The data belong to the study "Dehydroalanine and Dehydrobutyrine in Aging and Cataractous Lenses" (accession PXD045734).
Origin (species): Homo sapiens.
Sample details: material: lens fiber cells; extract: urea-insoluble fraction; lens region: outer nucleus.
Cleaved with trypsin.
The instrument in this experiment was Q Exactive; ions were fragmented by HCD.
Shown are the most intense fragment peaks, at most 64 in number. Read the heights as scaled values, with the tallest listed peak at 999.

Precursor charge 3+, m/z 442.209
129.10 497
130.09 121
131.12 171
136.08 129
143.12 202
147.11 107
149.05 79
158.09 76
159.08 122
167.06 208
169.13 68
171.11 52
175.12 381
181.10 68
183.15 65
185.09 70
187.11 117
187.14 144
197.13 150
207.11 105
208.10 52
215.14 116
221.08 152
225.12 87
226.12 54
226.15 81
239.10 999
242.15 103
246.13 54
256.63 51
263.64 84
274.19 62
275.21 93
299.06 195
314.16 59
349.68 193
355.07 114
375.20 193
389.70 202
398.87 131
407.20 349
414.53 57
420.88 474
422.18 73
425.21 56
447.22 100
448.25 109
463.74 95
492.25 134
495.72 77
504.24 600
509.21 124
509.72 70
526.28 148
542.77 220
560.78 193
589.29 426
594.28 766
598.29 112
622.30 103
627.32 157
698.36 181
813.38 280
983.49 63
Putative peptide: M(ox)GLNDRLSSC(cam)R
Confidence: 99%
Modifications: oxidation on M1 and carbamidomethylation on C10 | Formula: C50H89N19O19S2 | Intensity explained: 26% | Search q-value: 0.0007 | Protein match: Gamma-crystallin S (CRYGS, P22914) | Protein positions: 74-84 | Measured neutral mass: 1323.605 Da | Cleavage: one end was not made by the enzyme | Order not fixed by the main ion series: S9-C10
Matched peaks:
175.12	y_1+ +R
422.18	y_3+ +SC(cam)
509.21	y_4+ +S
622.30	y_5+ +L
389.70	y_6++ +R
447.22	y_7++ +D
504.24	y_8++ +N
560.78	y_9++ +L
589.29	y_10++ +G
158.09	y_1-NH3+
495.72	y_8-NH3++
420.88	prec-CH4SO+++